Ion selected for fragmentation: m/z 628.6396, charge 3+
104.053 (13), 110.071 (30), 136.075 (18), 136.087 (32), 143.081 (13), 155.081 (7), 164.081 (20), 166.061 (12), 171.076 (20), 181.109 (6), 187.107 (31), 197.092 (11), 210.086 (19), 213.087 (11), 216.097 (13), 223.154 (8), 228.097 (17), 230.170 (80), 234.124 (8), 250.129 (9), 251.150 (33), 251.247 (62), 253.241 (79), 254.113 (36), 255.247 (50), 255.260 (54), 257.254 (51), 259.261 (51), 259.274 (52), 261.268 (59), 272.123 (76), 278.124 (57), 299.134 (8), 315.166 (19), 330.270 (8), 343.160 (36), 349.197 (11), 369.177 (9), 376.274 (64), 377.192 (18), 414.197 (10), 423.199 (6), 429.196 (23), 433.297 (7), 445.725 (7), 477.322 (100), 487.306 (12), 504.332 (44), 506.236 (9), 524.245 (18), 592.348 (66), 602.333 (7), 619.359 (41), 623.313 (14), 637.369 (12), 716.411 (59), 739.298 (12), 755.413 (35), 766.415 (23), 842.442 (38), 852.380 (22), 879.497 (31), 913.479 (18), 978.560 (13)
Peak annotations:
y1 376.274
y2 504.332
y3 619.359
y4 716.411
b2 251.150
b4 423.199
b5 524.245
b6 623.313
b8 852.380
y2-NH3 487.306
y3-NH3 602.333
b5-H2O 506.236
a2 223.154
int(TVN) 315.166
M immonium 104.053
H immonium 110.071
intact tag 230.170
Sequence: IHGDTVNDMGQPDQK[TMT6plex]
Conf.: confident, 99%
Elemental formula: C75[13C]4H127N22[15N]O28S
Theoretical neutral mass: 1882.9046 Da
Bonds covered: 9 of 14
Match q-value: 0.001
Order taken from the database: I1-H2, G3-D4, N7-D8, M9-Q11

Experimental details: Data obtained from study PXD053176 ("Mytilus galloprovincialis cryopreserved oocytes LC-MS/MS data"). The sample was prepared from Mytilus galloprovincialis. Conditions of this sample: material: oocytes; multiplexed conditions: seawater control, DMSO 1.5 M, ethylene glycol 1.5 M, each cryoprotectant with flash freezing or monitored slow freezing; fraction: 1. The peptides result from digestion with trypsin. The mass spectrometer used for acquisition was LTQ Orbitrap Elite.